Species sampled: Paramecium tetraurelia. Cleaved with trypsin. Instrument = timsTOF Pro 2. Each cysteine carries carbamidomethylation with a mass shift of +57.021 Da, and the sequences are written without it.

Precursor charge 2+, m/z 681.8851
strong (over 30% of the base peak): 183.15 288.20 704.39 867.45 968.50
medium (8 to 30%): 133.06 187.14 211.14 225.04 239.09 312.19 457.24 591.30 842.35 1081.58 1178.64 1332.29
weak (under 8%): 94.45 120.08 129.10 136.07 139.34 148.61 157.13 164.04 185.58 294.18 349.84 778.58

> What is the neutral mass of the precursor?
Using (m/z − 1.00728) × 2, the mass is 1361.756 Da.

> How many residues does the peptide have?
12 amino acid residues.

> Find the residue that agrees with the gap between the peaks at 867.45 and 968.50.
The spacing of 101.05 matches threonine (T), whose residue mass is 101.05.

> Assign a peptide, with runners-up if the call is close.
IAPITYLTSDIR
Probability correct: 99%

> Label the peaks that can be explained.
968.50 y8, 183.15 internal PI-CO, 288.20 y2, 867.45 y7, 704.39 y6, 591.30 y5, 211.14 internal PI, 1178.64 y10, 1081.58 y9, 312.19 internal PIT, 136.07 imm Y, 294.18 internal PIT-H2O, 157.13 a2

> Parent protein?
Replication factor C subunit 1 (GSPATT00027123001, A0EHK8), residues 780 to 791.

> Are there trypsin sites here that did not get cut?
None present.

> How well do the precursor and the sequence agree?
Theoretical m/z 681.8850; mass error +0.1 ppm.

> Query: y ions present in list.
y2, y5, y6, y7, y8, y9 and y10.